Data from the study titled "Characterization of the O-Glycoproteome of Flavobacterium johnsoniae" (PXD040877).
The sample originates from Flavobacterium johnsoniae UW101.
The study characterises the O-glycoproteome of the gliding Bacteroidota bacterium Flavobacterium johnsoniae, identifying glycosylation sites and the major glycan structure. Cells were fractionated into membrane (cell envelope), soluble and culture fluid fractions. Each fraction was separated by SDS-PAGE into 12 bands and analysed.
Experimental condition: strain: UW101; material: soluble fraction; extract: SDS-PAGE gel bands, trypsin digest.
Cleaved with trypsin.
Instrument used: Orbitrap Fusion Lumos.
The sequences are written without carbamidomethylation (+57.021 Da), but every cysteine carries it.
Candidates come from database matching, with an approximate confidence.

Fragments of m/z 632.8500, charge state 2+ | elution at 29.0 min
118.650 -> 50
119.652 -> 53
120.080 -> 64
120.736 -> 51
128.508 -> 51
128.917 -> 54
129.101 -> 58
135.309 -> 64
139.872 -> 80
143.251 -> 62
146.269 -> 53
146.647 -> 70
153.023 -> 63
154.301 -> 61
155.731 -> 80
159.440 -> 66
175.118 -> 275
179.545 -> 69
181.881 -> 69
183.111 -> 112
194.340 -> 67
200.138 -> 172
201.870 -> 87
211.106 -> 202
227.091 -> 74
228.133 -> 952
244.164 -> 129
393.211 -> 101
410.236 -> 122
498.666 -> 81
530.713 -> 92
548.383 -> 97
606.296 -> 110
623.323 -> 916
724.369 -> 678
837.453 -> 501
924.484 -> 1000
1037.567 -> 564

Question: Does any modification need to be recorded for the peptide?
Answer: No.

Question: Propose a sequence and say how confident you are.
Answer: INLSLTPVHDR - high, 99%

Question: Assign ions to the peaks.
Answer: 924.484 is y8+, 228.133 is b2+, 623.323 is y5+, 724.369 is y6+, 1037.567 is y9+, 837.453 is y7+, 175.118 is y1+, 211.106 is b2-NH3+, 200.138 is a2+, 410.236 is b4-H2O+, 606.296 is y5-NH3+

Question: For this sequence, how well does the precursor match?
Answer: The computed m/z is 632.8540; the error is therefore -6.4 ppm.

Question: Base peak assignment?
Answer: The signal at m/z 924.484 is annotated y8+: the last 8 residues (SLTPVHDR), charge 1+.